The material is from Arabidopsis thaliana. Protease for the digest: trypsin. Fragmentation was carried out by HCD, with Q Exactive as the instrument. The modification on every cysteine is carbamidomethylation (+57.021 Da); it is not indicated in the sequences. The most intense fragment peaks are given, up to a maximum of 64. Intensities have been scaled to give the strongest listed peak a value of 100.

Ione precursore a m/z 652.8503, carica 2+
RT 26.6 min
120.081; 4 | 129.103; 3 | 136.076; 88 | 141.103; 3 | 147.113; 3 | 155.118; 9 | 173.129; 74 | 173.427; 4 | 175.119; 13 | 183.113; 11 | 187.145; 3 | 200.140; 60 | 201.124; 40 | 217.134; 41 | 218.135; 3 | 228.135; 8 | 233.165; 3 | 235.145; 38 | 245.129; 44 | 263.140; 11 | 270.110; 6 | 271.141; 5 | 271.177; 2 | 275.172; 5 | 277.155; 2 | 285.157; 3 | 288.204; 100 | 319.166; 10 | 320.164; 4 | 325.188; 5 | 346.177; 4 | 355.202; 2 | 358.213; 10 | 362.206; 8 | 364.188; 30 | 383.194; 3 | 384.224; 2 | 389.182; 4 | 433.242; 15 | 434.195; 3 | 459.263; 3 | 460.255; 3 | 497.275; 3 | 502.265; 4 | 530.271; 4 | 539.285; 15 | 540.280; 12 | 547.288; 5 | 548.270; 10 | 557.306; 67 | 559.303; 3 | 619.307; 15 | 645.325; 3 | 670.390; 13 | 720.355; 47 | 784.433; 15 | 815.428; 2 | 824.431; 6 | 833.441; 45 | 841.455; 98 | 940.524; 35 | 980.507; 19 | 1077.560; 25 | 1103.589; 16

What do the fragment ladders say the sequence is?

For precursor m/z 652.8503 and charge 2+: neutral mass 1303.686 Da.

Here is the y series, read from the C-terminus and starting from water plus a proton (19.018):
y1 147.113: +128.095 = K
y(n) 275.172: +128.059 = maybe Q, or A + G; order not shown
y(n) 362.206: +87.034 = S
y(n) 433.242: +71.036 = A
y(n) 548.270: +115.028 = D
y(n) 619.307: +71.037 = A
y(n) 720.355: +101.048 = T
y(n) 833.441: +113.086 = L/I
y(n) 980.507: +147.066 = F
y(n) 1077.560: +97.053 = P
Last y ion to MH+: 227.13 = maybe A + R, or L/I + N, or Q + V; order not shown

b ions: N-terminus first, starting mass one proton (1.007):
b2 228.135: +227.128 = maybe A + R, or L/I + N, or Q + V; order not shown
b3 325.188: +97.053 = P

From these steps alone: <gap 227.128>PFLTADAS<gap 128.059>K. L is written for L/I.

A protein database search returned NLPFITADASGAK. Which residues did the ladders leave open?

227.128 = NL (calculated 227.127)
128.059 = GA (calculated 128.059)
Peptide mass: 1303.677 Da (calculated).

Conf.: high
Marked peaks:
- imm F, 120.081
- y1-H2O, 129.103
- y1, 147.113
- a2, 200.140
- y2-NH3, 201.124
- b2, 228.135
- y3, 275.172
- b3, 325.188
- int. LPF, 358.213
- y4, 362.206
- y5, 433.242
- int. PFIT, 459.263
- y11²⁺, 539.285
- y6, 548.270
- y7, 619.307
- int. PFITAD, 645.325
- y8, 720.355
- y9-H2O, 815.428
- y9, 833.441
- y10, 980.507
- y11, 1077.560